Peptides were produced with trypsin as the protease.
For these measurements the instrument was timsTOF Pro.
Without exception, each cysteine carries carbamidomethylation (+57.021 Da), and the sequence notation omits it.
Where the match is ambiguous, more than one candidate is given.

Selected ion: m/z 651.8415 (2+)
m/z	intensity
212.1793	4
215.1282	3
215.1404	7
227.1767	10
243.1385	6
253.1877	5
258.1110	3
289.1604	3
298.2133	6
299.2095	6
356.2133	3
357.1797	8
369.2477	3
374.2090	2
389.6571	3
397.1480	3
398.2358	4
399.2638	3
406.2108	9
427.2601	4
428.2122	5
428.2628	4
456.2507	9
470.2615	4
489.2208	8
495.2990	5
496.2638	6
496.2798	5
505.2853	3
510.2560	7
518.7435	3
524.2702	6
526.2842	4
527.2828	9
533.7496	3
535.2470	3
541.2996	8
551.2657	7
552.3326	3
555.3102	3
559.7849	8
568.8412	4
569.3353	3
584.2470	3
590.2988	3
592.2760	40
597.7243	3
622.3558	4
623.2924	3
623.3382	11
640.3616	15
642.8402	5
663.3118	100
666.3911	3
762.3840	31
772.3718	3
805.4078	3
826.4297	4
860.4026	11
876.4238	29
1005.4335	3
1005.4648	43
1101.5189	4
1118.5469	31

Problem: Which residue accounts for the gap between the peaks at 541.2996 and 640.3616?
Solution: Observed difference: 99.0620. Matching residue: valine (V). Residue mass: 99.0684.

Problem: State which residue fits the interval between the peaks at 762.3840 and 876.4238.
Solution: Gap: 114.0398 | Match: asparagine (N) | Residue mass: 114.0429

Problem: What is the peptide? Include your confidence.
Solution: {"ALLENVAGEMGAK": 0.99}

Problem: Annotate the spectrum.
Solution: 227.1767 is int(LL) | 298.2133 is b3 | 357.1797 is int(LEN) | 406.2108 is y4 | 427.2601 is b4 | 470.2615 is int(LLEN) | 524.2702 is b5-NH3 | 535.2470 is y5 | 541.2996 is b5 | 551.2657 is y11-NH3^2 | 559.7849 is y11^2 | 592.2760 is y6 | 622.3558 is b6-H2O | 623.3382 is b6-NH3 | 640.3616 is b6 | 642.8402 is precursor-H2O^2 | 663.3118 is y7 | 762.3840 is y8 | 876.4238 is y9 | 1005.4648 is y10 | 1101.5189 is y11-NH3 | 1118.5469 is y11